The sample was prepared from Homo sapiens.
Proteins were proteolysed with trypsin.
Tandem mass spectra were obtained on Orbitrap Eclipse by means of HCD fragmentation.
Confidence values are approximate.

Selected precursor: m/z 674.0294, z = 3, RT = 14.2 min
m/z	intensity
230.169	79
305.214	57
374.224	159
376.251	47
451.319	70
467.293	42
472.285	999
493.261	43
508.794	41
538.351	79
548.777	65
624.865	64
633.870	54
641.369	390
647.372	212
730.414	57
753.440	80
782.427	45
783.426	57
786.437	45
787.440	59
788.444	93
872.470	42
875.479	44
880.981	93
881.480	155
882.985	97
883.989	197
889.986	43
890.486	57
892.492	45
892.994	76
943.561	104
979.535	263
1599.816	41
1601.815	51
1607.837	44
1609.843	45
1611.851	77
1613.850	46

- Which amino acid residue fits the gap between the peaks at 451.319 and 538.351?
  Peak-to-peak difference 87.032; matches serine (S), residue mass 87.032.

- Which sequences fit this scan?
  1) [TMTpro]-ASAGRLT[Phospho]PESQSK[TMTpro] (confident, 99%)

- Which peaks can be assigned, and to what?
  305.214,cleaved tag
374.224,b5^2
376.251,b1
451.319,y1
472.285,b7-98^2
538.351,y2
641.369,parent-98^3
730.414,b5-17
753.440,y4
943.561,b7-98
979.535,y6

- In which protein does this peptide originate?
  Synaptojanin-1 (SYNJ1, O43426), residues 1214 to 1226.

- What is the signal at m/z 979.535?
  The ion at m/z 979.535 is y6, corresponding to the last 6 residues (PESQSK), charge 1+.

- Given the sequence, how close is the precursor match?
  Computed m/z 674.0288, giving +0.8 ppm error.

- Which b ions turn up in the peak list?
  b1 and b5.